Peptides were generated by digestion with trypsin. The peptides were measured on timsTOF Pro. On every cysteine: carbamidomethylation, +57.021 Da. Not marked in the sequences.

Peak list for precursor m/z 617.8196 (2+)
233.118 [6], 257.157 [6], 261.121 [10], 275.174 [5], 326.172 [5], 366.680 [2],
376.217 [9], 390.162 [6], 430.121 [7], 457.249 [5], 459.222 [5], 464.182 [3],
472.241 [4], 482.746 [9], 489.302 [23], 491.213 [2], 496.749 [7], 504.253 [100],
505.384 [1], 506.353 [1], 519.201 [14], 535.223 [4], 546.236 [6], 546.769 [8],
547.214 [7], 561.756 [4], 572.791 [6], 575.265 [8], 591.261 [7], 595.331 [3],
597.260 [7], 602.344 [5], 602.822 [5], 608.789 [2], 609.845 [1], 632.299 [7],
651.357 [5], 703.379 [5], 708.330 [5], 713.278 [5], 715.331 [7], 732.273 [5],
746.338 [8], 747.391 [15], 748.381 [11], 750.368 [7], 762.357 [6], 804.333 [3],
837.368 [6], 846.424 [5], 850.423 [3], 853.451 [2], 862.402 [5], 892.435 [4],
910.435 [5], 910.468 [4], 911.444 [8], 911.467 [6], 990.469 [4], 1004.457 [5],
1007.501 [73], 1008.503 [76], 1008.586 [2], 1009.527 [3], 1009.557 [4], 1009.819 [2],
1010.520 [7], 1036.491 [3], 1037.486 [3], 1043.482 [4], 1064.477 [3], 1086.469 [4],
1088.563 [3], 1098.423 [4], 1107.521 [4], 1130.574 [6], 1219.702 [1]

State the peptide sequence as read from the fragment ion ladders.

Precursor neutral mass is 1233.625 Da (m/z 617.8196, charge state 2+).

Beginning at water plus a proton (19.018), read the y ions from the C-terminus:
y2 275.174: +256.156 = possibly K + Q (order not shown)
y3 376.217: +101.043 = T
y4 489.302: +113.085 = L/I
y6 747.391: +258.089 = a mass that would fit E + E
y7 910.468: +163.077 = Y
y8 1007.501: +97.033 = P
MH+ exceeds the last y ion by 227.13, corresponding to possibly A + R, or L/I + N, or Q + V (order not shown)

Result: <227.13>PY<258.089>LT<256.156>, incomplete where a mass is shown. Read L as L or I.

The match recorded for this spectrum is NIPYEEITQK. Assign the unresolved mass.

Gap 227.13 -> NI (227.127)
Gap 258.089 -> EE (258.085)
Gap 256.156 -> QK (256.154)
Total: 1233.624 Da calculated, 1233.625 Da from the precursor.

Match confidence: confident
What each peak is:
275.17: y2+
376.22: y3+
489.30: y4+
747.39: y6+
910.47: y7+
1007.50: y8+
504.25: y8++
746.34: b6+
892.44: y7-H2O+
990.47: y8-NH3+
472.24: internal EITQ
1008.50: y8+ M+1